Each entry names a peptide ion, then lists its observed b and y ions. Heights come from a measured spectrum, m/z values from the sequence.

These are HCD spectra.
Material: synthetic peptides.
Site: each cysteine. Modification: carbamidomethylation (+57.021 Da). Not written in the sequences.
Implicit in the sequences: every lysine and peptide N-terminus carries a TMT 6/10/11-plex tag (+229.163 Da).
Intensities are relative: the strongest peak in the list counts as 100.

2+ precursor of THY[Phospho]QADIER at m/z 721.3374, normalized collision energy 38
175.119;89% y1
304.162;12% y2
331.218;27% b1
417.246;100% y3
420.186;18% b4 2+
455.705;6% b5 2+
468.277;20% b2
513.218;51% b6 2+
532.273;12% y4
556.232;10% y8 2+
603.310;8% y5
711.306;9% b3
731.368;8% y6
839.365;10% b4
910.402;7% b5
974.398;16% y7
1025.429;26% b6
1111.457;19% y8
1267.556;14% b8

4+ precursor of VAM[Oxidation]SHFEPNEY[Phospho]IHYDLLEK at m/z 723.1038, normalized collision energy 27
376.276;26% y1
386.205;25% b5 2+
459.739;33% b6 2+
505.318;37% y2
524.260;100% b7 2+
573.821;7% y7 2+
614.967;16% y12 3+
618.402;23% y3
627.613;42% b13 3+
629.808;4% b9 2+
634.343;5% b4
681.967;27% b14 3+
694.329;10% b10 2+
720.310;52% b15 3+
731.486;19% y4
758.004;45% b16 3+
771.402;4% b5
795.699;25% b17 3+
815.844;8% b11 2+
816.400;4% y10 2+
838.713;11% b18 3+
846.513;26% y5
872.386;10% b12 2+
921.947;74% y12 2+
940.916;5% b13 2+
986.469;6% y13 2+
1009.577;12% y6
1047.513;5% b7
1060.003;10% y14 2+

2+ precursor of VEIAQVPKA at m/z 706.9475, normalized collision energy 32
329.239;33% b1
386.250;2% y5 2+
447.313;3% y2
458.281;37% b2
544.366;100% y3
571.365;21% b3
642.402;14% b4
643.434;13% y4
662.424;30% b8 2+
770.461;17% b5
771.493;9% y5
842.530;10% y6
869.529;21% b6
955.614;5% y7
1084.656;6% y8

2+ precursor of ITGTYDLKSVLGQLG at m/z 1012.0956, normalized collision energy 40
189.123;4% y2
343.254;79% b1
444.302;31% b2
501.323;20% b3
602.371;24% b4
675.905;41% b8 2+
719.421;57% b9 2+
765.434;10% b5
768.956;28% b10 2+
825.498;24% b11 2+
854.008;16% b12 2+
880.461;100% b6
918.038;14% b13 2+
993.545;25% b7
1030.646;8% y8
1143.730;7% y9
1350.803;5% b8

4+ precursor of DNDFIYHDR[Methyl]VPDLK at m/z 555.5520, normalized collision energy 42
345.197;6% b1
351.223;2% y4 2+
376.276;13% y1
408.242;4% y8 3+
459.240;14% b2
485.816;9% y6 2+
489.360;22% y2
543.329;8% y7 2+
574.267;100% b3
604.387;4% y3
611.859;9% y8 2+
701.440;13% y4
721.335;24% b4
749.933;2% y10 2+
800.508;2% y5
834.419;5% b5

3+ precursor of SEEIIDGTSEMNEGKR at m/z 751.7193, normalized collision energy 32
175.119;19% y1
295.203;19% y3 2+
317.202;6% b1
359.724;12% y4 2+
446.245;6% b2
482.266;25% y6 2+
575.287;19% b3
669.338;100% y10 2+
688.371;25% b4
726.851;12% y11 2+
783.393;12% y12 2+
801.456;12% b5
904.456;12% y14 2+
916.482;50% b6
968.978;6% y15 2+
1040.019;19% b15 2+
1290.626;6% b10

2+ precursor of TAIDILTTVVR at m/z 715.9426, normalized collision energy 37
175.119;50% y1
274.187;6% y2
331.218;28% b1
373.256;4% y3
402.255;33% b2
474.303;7% y4
515.339;19% b3
575.351;8% y5
630.366;100% b4
688.435;12% y6
743.450;62% b5
801.519;83% y7
856.534;31% b6
916.546;25% y8
957.582;11% b7
1029.630;17% y9
1058.630;6% b8
1100.667;30% y10
1157.698;5% b9
1256.766;13% b10

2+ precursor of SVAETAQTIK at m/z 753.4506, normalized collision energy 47
317.202;100% b1
376.276;52% y1
416.271;54% b2
487.308;41% b3
489.360;15% y2
590.407;10% y3
616.350;42% b4
717.398;24% b5
788.435;12% b6
890.551;2% y6
916.494;7% b7
1017.541;2% b8
1019.593;1% y7
1090.631;1% y8

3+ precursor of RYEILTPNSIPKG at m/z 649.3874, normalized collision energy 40
265.679;6% y3 2+
339.692;20% b3 2+
396.234;6% b4 2+
433.297;12% y2
452.776;11% b5 2+
503.300;11% b6 2+
530.350;100% y3
551.827;3% b7 2+
608.848;14% b8 2+
643.434;2% y4
652.364;3% b9 2+
678.377;9% b3
730.466;4% y5
791.461;6% b4
844.509;3% y6
904.545;5% b5
941.562;4% y7
1005.593;6% b6
1216.689;1% b8
1303.721;2% b9